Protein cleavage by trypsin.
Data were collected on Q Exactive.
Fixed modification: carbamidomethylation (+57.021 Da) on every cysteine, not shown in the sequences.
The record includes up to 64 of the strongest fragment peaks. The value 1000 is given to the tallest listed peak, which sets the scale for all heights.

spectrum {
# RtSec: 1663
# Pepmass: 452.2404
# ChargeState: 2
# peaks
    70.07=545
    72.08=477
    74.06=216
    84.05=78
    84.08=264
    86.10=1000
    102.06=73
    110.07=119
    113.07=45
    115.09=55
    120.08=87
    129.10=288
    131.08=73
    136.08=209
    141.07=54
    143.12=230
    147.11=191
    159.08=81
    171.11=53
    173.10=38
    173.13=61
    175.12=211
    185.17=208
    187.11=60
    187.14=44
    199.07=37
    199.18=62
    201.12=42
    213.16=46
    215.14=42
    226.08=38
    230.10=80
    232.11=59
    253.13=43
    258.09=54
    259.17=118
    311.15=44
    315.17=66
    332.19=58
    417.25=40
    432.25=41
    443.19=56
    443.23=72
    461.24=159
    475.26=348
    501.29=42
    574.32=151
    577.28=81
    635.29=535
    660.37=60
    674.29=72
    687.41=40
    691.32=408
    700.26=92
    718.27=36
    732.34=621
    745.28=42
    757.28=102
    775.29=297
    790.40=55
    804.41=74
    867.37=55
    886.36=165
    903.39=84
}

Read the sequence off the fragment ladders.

Precursor at m/z 452.2404 and 2+, hence neutral mass 902.466 Da.

y ladder, read from the C-terminal end, beginning with water plus a proton (19.018):
y1 175.12: +156.10 = R
y3 417.25: +242.13 = a gap that may be E + L/I, or K + N (this step gives no order)
y4 577.28: +160.03 = C(+57.02)
y5 691.32: +114.04 = N
y6 804.41: +113.09 = L/I
From the last y ion up to MH+: 99.06 = V

Putting the steps together: VLNC<242.13>R. This is not a full sequence. Read L as L or I.

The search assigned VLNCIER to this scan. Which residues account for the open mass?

- IE: calculated 242.127, observed 242.13
Total: 902.464 Da calculated, 902.466 Da from the precursor.

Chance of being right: 98%
Peak labels:
m/z 86.10: imm. L/I
m/z 72.08: imm. V
m/z 691.32: y(5)
m/z 175.12: y(1)
m/z 185.17: a(2)
m/z 577.28: y(4)
m/z 84.05: imm. E-H2O
m/z 804.41: y(6)
m/z 102.06: imm. E
m/z 674.29: y(5)-NH3
m/z 213.16: b(2)
m/z 417.25: y(3)